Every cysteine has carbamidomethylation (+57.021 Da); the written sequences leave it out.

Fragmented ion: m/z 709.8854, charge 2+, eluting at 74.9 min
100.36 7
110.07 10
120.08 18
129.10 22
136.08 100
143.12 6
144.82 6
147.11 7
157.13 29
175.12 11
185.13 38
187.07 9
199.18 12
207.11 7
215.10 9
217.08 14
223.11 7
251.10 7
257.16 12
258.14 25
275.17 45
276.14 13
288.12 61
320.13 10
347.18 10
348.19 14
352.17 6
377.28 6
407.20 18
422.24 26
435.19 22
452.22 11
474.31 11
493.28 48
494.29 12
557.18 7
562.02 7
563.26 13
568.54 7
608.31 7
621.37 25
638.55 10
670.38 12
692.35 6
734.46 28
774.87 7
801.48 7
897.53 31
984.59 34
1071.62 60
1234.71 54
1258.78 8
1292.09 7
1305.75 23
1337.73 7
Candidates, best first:
* IAYSSYIFSLVR - confident, 99%
Modifications: none | Matched intensity: 31% | From protein: Reduced folate transporter (SLC19A1, P41440) | Taxon: Homo sapiens | Precursor neutral mass: 1417.756 Da | Residues whose order the peaks leave open: I1-A2, S9-V11
Matched peaks: imm(F) at 120.08; imm(Y) at 136.08; a2 at 157.13; y1 at 175.12; b2 at 185.13; y2-NH3 at 257.16; b3 at 348.19; y4 at 474.31; y5 at 621.37; y6 at 734.46; y7 at 897.53

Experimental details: The sample derives from Homo sapiens. Proteolysis: trypsin. Fragmented using HCD.